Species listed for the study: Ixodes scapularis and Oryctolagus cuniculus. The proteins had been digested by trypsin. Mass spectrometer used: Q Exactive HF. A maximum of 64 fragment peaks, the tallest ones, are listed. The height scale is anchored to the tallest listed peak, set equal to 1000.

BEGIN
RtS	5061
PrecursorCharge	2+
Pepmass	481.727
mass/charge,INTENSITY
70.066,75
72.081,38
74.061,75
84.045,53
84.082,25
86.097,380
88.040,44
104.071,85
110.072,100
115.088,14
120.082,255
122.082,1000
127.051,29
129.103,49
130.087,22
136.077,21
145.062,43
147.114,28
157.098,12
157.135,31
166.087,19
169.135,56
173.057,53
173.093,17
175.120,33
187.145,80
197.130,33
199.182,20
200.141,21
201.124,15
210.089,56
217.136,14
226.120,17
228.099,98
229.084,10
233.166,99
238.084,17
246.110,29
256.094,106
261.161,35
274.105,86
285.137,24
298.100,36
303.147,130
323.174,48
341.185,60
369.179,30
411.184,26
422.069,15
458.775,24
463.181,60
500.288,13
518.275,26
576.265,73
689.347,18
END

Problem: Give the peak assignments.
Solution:
mz,ion
74.061,imm. T
86.097,imm. L/I
88.040,a1
110.072,imm. H
120.082,imm. F
145.062,a2
166.087,y1
173.057,b2
246.110,a3
256.094,b3-H2O
274.105,b3
285.137,y2-H2O
303.147,y2
369.179,b4-H2O
411.184,int. LC(+57.02)H
463.181,y3
576.265,y4
689.347,y5

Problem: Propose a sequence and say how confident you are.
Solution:
1. DGTILC(+57.02)HF: 0.99

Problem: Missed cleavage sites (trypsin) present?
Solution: None were missed.

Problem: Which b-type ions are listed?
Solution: b2 and b3.

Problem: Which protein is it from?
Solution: Putative muscle-specific protein 20-like isoform x2 (A0A4D5RXE5, Ixodes scapularis), residues 77 to 84 (other genes whose proteins hold it: 2).

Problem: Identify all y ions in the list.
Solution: y1, y2, y3, y4 and y5.